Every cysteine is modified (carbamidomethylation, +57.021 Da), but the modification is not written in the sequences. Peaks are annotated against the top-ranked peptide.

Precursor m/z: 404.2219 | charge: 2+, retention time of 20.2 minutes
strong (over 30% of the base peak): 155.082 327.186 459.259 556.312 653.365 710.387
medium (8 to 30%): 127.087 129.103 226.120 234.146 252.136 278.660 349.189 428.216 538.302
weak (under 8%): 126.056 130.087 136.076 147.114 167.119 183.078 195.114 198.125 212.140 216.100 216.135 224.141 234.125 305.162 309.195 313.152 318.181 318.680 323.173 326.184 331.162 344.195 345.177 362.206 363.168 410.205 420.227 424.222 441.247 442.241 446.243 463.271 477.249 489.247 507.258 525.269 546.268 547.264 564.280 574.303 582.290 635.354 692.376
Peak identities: 147.114 (y1); 234.146 (y2); 362.206 (y3); 459.259 (y4); 556.312 (y5); 278.660 (y5 2+); 653.365 (y6); 327.186 (y6 2+); 710.387 (y7); 155.082 (b2); 252.136 (b3); 349.189 (b4); 446.243 (b5); 574.303 (b6); 129.103 (y1-H2O); 130.087 (y1-NH3); 216.135 (y2-H2O); 344.195 (y3-H2O); 345.177 (y3-NH3); 441.247 (y4-H2O); 538.302 (y5-H2O); 635.354 (y6-H2O); 318.181 (y6-H2O 2+); 692.376 (y7-H2O); 234.125 (b3-H2O); 127.087 (a2); 224.141 (a3); 167.119 (internal PP-CO); 195.114 (internal PP); 198.125 (internal PQ-CO); 216.100 (internal QS); 226.120 (internal PQ); 313.152 (internal PQS); 323.173 (internal PPQ); 410.205 (internal PPQS); 420.227 (internal PPPQ); 507.258 (internal PPPQS)
Match: PGPPPQSK - almost certain, 99%
Theoretical neutral mass: 806.4287 Da
Precursor mass error: +0.7 ppm
Share of listed intensity explained: 89%
Protein match: Serine/threonine-protein kinase PAK 6 (PAK6, Q9NQU5)
Location: 279-286
Residues the ladder does not order: none

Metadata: This one is from Homo sapiens. The peptides come from proteins digested with trypsin. The fragmentation method was HCD.